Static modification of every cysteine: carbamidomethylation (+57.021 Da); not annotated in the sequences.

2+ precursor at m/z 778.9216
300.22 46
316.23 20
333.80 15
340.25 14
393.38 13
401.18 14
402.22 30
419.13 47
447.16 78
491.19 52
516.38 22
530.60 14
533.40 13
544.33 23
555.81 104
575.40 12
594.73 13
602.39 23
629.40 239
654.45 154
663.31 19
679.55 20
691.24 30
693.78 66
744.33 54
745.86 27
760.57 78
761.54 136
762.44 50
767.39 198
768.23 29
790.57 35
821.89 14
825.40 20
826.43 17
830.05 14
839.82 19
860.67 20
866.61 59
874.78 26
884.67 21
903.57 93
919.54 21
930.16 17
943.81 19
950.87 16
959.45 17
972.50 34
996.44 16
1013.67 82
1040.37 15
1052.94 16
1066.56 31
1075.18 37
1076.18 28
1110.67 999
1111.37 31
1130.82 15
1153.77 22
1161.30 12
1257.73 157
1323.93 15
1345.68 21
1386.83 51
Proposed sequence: GLEFPFVIYSGLSK
Probability correct: 0.99
Calculated mass: 1555.8286 Da; Precursor error: +0.0 ppm; Backbone bonds with an ion: 9 of 13; Source protein: ATP-dependent helicase/nuclease subunit A (addA, A6QFH8); Species: Staphylococcus aureus; Precursor neutral mass: 1555.829 Da; Residues whose order the peaks leave open: G1-L2, G11-K14
Fragment matches:
300.22 46 b3
316.23 20 ?
333.80 15 ?
340.25 14 ?
393.38 13 ?
401.18 14 ?
402.22 30 ?
419.13 47 ?
447.16 78 b4
491.19 52 y5
516.38 22 a5
530.60 14 ?
533.40 13 ?
544.33 23 b5
555.81 104 y10++
575.40 12 ?
594.73 13 ?
602.39 23 ?
629.40 239 y11++
654.45 154 y6
663.31 19 ?
679.55 20 ?
691.24 30 b6
693.78 66 ?
744.33 54 ?
745.86 27 ?
760.57 78 ?
761.54 136 ?
762.44 50 ?
767.39 198 y7
768.23 29 y7 iso1
790.57 35 b7
821.89 14 ?
825.40 20 ?
826.43 17 ?
830.05 14 ?
839.82 19 ?
860.67 20 ?
866.61 59 y8
874.78 26 ?
884.67 21 ?
903.57 93 b8
919.54 21 ?
930.16 17 ?
943.81 19 ?
950.87 16 ?
959.45 17 ?
972.50 34 ?
996.44 16 ?
1013.67 82 y9
1040.37 15 ?
1052.94 16 ?
1066.56 31 b9
1075.18 37 ?
1076.18 28 ?
1110.67 999 y10
1111.37 31 ?
1130.82 15 ?
1153.77 22 b10
1161.30 12 ?
1257.73 157 y11
1323.93 15 ?
1345.68 21 ?
1386.83 51 y12

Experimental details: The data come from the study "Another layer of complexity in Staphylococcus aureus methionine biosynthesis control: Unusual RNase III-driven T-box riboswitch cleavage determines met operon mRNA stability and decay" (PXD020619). The sample originates from Staphylococcus aureus subsp. aureus str. Newman. The protease here was trypsin. Fragment m/z values are accurate only to about 0.5.